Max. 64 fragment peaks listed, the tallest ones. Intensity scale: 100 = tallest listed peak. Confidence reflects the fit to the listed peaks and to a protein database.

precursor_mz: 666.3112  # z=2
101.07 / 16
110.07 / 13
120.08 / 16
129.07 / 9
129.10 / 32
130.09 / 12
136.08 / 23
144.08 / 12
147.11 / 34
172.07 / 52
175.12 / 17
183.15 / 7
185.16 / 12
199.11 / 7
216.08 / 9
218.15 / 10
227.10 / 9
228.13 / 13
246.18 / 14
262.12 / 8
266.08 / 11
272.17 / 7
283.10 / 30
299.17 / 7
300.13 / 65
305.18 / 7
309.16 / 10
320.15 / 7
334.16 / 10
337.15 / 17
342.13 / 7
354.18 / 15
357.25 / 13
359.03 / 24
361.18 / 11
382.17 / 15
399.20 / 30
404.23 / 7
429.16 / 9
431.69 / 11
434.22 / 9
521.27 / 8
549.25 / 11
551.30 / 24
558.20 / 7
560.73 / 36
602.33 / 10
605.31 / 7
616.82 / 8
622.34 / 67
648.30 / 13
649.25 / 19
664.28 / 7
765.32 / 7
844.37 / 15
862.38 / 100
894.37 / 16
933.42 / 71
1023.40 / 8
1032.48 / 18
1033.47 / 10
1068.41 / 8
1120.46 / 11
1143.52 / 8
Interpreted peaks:
147.11 → y1
305.18 → y3
434.22 → y4
549.25 → y5
664.28 → y6
765.32 → y7
862.38 → y8
431.69 → y8^2+
933.42 → y9
1032.48 → y10
172.07 → b1
300.13 → b2
399.20 → b3
129.10 → y1-H2O
130.09 → y1-NH3
844.37 → y8-H2O
1143.52 → y11-NH3
283.10 → b2-NH3
382.17 → b3-NH3
144.08 → a1
199.11 → int. PT
228.13 → int. QV
299.17 → int. QVA
429.16 → int. PTDD
558.20 → int. PTDDE
101.07 → imm Q
Peptide: (carb)-QQVAPTDDETGK
Match probability: 99%
Formula: C53H86N16O24 | Precursor error: +5.8 ppm | Matched intensity: 53% | Cleavages seen: 10 of 11 | Source protein: Spectrin alpha chain, non-erythrocytic 1 (SPTAN1, Q13813) | Location: 958-969 | Species: Homo sapiens | Measured neutral mass: 1330.608 Da | Order taken from the database: T10-G11

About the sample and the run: The sample under study is from Homo sapiens. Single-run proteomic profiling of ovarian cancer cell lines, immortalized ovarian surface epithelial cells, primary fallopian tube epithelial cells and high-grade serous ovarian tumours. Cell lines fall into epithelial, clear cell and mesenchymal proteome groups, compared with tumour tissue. Experimental condition: material: cell line; strain: SNU119. The protein sample was treated with trypsin for digestion. Fragmented by HCD.